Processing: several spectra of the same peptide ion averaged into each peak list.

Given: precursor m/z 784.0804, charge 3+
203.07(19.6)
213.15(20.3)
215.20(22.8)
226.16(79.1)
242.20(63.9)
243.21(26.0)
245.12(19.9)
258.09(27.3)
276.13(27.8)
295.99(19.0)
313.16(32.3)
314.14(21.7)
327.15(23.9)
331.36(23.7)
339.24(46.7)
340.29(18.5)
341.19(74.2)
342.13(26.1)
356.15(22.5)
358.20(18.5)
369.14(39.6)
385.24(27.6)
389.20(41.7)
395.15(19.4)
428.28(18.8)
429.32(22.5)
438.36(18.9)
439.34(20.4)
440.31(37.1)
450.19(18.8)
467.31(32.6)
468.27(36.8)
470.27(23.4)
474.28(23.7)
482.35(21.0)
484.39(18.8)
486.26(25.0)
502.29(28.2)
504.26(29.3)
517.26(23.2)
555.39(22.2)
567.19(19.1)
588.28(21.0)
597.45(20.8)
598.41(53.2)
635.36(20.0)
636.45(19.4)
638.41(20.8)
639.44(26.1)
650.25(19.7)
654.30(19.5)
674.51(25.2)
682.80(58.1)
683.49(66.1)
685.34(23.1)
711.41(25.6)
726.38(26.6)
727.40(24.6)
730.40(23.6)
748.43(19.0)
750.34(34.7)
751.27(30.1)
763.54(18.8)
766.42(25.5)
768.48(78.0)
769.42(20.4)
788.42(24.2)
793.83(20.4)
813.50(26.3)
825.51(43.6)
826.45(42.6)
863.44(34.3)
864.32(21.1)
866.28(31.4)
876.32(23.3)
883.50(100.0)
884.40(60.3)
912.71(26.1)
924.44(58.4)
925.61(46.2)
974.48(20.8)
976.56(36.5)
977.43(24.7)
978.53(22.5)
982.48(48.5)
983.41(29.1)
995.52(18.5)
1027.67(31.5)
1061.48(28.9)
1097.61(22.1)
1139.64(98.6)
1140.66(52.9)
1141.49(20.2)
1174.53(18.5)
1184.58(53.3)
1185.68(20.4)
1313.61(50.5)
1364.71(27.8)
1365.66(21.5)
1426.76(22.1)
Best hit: VAAVVNN[Deamidated]GVVLESDVDGL[Label:13C(6)]MQSVK, probability 0.60; or VAAVVN[Deamidated]NGVVLESDVDGL[Label:13C(6)]MQSVK, probability 0.35
Taxon: Escherichia coli
Identified fragments for the leading candidate:
* 711.41 = y6+
* 768.48 = y7+
* 883.50 = y8+
* 982.48 = y9+
* 1097.61 = y10+
* 1184.58 = y11+
* 1313.61 = y12+
* 1426.76 = y13+
* 763.54 = y14++
* 242.20 = b3+
* 341.19 = b4+
* 440.31 = b5+
* 726.38 = b8+
* 825.51 = b9+
* 924.44 = b10+
* 685.34 = b14++
* 769.42 = y7+ M+1
* 884.40 = y8+ M+1
* 983.41 = y9+ M+1
* 1185.68 = y11+ M+1

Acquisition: The sample derives from Escherichia coli. Fragmentation was done with HCD. The fragment scans are low resolution (about ±0.5 m/z).